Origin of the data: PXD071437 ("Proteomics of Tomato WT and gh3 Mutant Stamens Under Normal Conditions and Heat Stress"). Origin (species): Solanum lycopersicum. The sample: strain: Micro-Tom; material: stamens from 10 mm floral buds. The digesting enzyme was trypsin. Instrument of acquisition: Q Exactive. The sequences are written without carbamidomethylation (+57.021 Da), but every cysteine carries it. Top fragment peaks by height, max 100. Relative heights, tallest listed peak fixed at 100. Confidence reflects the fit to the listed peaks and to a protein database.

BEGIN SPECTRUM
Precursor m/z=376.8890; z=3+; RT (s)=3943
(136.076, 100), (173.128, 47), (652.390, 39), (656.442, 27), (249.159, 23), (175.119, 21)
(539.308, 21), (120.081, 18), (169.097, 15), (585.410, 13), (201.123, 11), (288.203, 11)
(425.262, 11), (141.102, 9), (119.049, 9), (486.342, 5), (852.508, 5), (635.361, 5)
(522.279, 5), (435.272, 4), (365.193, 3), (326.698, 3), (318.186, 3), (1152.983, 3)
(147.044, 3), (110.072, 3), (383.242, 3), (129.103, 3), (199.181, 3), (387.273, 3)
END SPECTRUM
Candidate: YLSILNHIR
Probability: 95%
Molecular formula: C52H85N15O13
Calculated monoisotopic mass: 1127.6451 Da
Matched intensity: 73%
Order not shown by the fragments: Y1-L2
Identified fragments:
175.119 y1
288.203 y2
425.262 y3
539.308 y4
652.390 y5
326.698 y5++
383.242 y6++
852.508 y7
522.279 y4-NH3
635.361 y5-NH3
318.186 y5-NH3++
249.159 a2
173.128 internal-LS-CO
201.123 internal-LS
365.193 internal-LNH
110.072 Imm-H
136.076 Imm-Y